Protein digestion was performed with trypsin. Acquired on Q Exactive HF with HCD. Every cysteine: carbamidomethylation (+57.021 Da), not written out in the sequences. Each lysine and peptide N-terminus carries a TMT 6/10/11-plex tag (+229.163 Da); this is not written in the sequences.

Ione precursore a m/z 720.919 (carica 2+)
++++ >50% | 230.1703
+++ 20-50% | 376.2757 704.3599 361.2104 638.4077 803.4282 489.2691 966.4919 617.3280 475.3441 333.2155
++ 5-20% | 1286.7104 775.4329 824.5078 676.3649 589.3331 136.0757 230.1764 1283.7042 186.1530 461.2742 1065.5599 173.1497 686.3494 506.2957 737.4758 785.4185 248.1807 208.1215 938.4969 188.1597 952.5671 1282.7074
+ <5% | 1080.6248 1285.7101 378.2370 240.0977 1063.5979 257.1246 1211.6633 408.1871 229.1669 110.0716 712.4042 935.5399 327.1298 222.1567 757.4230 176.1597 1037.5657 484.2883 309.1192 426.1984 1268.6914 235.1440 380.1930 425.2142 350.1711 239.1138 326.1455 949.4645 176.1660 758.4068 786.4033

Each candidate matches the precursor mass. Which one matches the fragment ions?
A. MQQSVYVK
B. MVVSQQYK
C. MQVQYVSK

MQQSVYVK, listed as A. b and y ions that find a matching peak: 14 for A, 4 for B and 6 for C.

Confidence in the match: 99%
Peak labels: y1 376.28 | y2 475.34 | y3 638.41 | y4 737.48 | y5 824.51 | y6 952.57 | y7 1080.62 | b1 361.21 | b2 489.27 | b3 617.33 | b4 704.36 | b5 803.43 | b6 966.49 | b7 1065.56 | y6-NH3 935.54 | y7-NH3 1063.60 | b4-H2O 686.35 | b5-H2O 785.42 | b5-NH3 786.40 | b6-NH3 949.46 | a1 333.22 | a2 461.27 | a3 589.33 | a4 676.36 | a5 775.43 | a6 938.50 | a7 1037.57 | prec-NH3(2+) 712.40 | internal QQ 257.12 | internal SVY 350.17 | imm Y 136.08 | cleaved tag 230.17